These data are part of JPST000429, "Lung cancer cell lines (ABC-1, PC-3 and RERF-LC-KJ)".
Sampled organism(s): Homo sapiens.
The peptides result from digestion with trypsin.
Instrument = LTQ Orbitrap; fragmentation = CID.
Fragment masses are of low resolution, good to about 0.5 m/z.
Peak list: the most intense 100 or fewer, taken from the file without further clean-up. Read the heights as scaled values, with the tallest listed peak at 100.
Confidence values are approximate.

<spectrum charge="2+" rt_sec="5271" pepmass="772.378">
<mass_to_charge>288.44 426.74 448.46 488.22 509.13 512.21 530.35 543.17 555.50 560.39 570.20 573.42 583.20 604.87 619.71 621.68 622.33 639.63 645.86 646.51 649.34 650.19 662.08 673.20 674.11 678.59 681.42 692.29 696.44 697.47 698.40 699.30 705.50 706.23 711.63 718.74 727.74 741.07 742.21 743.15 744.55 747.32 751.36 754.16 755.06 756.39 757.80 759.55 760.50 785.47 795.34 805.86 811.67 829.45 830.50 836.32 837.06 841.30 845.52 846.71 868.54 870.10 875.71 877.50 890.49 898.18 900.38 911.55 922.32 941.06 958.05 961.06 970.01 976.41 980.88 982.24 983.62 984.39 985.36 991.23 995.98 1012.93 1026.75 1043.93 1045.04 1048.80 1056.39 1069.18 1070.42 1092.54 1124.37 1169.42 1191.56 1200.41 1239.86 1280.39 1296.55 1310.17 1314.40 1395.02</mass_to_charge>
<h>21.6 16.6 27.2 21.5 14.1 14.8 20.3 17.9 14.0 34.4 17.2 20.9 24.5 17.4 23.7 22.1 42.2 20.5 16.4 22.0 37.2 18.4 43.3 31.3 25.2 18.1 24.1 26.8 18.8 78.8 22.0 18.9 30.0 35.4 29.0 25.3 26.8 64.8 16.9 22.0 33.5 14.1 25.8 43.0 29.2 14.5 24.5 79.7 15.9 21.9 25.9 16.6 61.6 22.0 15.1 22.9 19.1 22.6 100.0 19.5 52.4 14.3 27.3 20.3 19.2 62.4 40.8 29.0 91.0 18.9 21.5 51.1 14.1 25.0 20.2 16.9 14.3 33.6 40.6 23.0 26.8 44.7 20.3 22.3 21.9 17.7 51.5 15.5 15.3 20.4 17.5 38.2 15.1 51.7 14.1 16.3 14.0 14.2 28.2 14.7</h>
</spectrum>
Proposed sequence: FNIIASLYDYNPN
Match probability: 99%
PTMs: none; Calculated monoisotopic mass: 1542.7355 Da; Matched intensity: 19%; Bond coverage: 8 of 12; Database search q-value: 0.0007; Residues whose order the peaks leave open: F1-I3, D9-Y10, P12-N13
Ion assignments: b4 at 488.22, y5 at 622.33, b7 at 759.55, b7 iso1 at 760.50, y7 at 898.18, b8 at 922.32, y8 at 985.36, y9 at 1056.39, y10 at 1169.42, b10 at 1200.41, b11-H2O at 1296.55, b11 at 1314.40